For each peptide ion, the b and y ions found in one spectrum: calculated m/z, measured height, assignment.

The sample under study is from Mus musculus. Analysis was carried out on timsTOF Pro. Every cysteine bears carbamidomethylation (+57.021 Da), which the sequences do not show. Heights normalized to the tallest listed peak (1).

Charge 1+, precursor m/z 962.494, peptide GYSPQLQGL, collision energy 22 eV
646.320|1.00 "b6"
655.377|0.34 "y6"
742.409|0.72 "y7"
774.378|0.43 "b7"
831.400|0.71 "b8"

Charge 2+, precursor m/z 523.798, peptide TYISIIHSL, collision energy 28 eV
356.193|0.36 "y3"
378.202|0.19 "b3"
465.234|0.20 "b4"
469.277|0.40 "y4"
578.318|0.24 "b5"
582.361|0.29 "y5"
669.393|1.00 "y6"
691.403|0.15 "b6"
782.477|0.78 "y7"
945.540|0.21 "y8"

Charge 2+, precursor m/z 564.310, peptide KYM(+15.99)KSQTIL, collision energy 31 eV
346.234|0.32 "y3"
439.201|0.80 "b3"
474.292|0.33 "y4"
561.324|0.37 "y5"
567.296|0.89 "b4"
654.328|0.31 "b5"
689.419|0.48 "y6"
782.387|0.57 "b6"
836.455|0.59 "y7"
883.434|1.00 "b7"
996.518|0.48 "b8"
999.518|0.47 "y8"